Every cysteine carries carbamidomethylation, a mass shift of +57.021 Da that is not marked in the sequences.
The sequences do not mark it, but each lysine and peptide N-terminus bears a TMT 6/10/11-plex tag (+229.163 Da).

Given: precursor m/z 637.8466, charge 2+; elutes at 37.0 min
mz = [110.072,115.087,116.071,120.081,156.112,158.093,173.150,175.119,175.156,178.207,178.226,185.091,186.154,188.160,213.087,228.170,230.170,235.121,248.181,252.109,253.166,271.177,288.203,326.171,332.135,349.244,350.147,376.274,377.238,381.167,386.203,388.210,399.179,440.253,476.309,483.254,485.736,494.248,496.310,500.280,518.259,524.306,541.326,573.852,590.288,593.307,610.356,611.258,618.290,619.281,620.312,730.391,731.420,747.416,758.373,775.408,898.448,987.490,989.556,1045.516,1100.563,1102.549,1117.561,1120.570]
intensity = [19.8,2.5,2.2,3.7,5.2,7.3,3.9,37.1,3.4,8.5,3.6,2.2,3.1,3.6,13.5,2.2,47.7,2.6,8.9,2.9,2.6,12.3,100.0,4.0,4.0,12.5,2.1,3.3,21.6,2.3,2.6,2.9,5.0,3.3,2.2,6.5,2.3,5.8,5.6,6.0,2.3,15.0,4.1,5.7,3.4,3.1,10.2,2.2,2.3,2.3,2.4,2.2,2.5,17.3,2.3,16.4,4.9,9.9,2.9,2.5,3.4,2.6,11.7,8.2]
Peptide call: FFNHPDLR - 0.95
Modifications: only the fixed ones | Chemical formula: C57[13C]4H88N15[15N]O14 | Calculated monoisotopic mass: 1273.6770 Da | Precursor error: +1.3 ppm | Matched intensity: 77% | Bond coverage: 5 of 7 | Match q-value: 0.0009 | Source protein: NADH dehydrogenase [ubiquinone] iron-sulfur protein 3, mitochondrial (Ndufs3, Q9DCT2) | Residues: 177-184 | Species: Mus musculus | Order taken from the database: N3-H4, P5-D6
Interpreted peaks: 110.07 -> imm. H; 120.08 -> imm. F; 158.09 -> y1-NH3+; 175.12 -> y1+; 185.09 -> internal-PD-CO; 213.09 -> internal-PD; 230.17 -> tag ion; 235.12 -> internal-HP; 252.11 -> internal-NH; 271.18 -> y2-NH3+; 288.20 -> y2+; 326.17 -> internal-PDL; 349.24 -> a1+; 350.15 -> internal-HPD; 377.24 -> b1+; 386.20 -> y3-NH3+; 388.21 -> b4++; 399.18 -> internal-FNH; 483.25 -> y4-NH3+; 485.74 -> b6-NH3++; 494.25 -> b6++; 496.31 -> a2+; 500.28 -> y4+; 524.31 -> b2+; 610.36 -> a3+; 620.31 -> y5-NH3+; 747.42 -> a4+; 758.37 -> b4-NH3+; 775.41 -> b4+; 898.45 -> y7+; 987.49 -> b6+; 1100.56 -> b7+

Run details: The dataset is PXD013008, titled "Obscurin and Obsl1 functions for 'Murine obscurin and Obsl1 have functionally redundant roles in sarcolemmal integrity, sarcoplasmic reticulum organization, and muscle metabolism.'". The sample was obtained from Mus musculus. Recorded for this sample: run type: fraction series; material: soleus muscle. Cleaved with trypsin. Instrument: LTQ Orbitrap Elite (fragmentation by HCD).